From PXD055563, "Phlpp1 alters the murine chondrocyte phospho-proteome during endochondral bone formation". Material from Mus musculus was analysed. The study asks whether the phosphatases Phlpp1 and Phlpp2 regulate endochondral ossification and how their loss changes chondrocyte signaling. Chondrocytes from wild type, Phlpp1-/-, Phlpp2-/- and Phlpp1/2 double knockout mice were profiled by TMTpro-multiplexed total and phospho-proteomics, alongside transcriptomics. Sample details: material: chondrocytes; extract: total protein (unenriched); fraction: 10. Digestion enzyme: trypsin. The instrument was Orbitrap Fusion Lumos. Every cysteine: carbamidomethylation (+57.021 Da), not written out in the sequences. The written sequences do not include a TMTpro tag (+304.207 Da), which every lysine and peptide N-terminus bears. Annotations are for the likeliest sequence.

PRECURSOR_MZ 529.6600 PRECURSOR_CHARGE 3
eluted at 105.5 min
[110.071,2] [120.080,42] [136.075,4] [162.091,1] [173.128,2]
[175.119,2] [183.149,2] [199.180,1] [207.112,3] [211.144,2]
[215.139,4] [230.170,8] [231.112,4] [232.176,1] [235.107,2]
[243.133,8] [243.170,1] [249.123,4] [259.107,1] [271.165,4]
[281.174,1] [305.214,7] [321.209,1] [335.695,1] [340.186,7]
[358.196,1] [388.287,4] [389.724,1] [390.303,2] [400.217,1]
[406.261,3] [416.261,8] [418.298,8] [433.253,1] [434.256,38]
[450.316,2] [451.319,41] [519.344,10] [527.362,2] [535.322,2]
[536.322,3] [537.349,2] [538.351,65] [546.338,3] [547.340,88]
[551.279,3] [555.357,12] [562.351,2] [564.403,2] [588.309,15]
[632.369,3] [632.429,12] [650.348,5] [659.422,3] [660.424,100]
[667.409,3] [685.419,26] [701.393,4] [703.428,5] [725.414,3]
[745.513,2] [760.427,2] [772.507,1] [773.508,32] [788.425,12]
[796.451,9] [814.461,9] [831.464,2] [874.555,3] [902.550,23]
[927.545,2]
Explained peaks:
451.319 → y1
538.351 → y2
685.419 → y3
814.461 → y4
927.545 → y5
434.256 → b1
547.340 → b2
660.424 → b3
773.508 → b4
902.550 → b5
667.409 → y3-H2O
796.451 → y4-H2O
406.261 → a1
519.344 → a2
632.429 → a3
745.513 → a4
874.555 → a5
207.112 → internal-FS-CO
215.139 → internal-LE-CO
235.107 → internal-FS
243.133 → internal-LE
120.080 → imm. F
305.214 → tag ion
Match: ELILEFSK (99%)
Molecular formula: C62[13C]14H125N11[15N]4O20
Backbone bonds with an ion: 7 of 7
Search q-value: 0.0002
Protein match: Epidermal growth factor receptor (Egfr, Q01279)
Location: 965-972
Protein's organism: Mus musculus
Measured neutral mass: 1585.958 Da
Order not shown by the fragments: none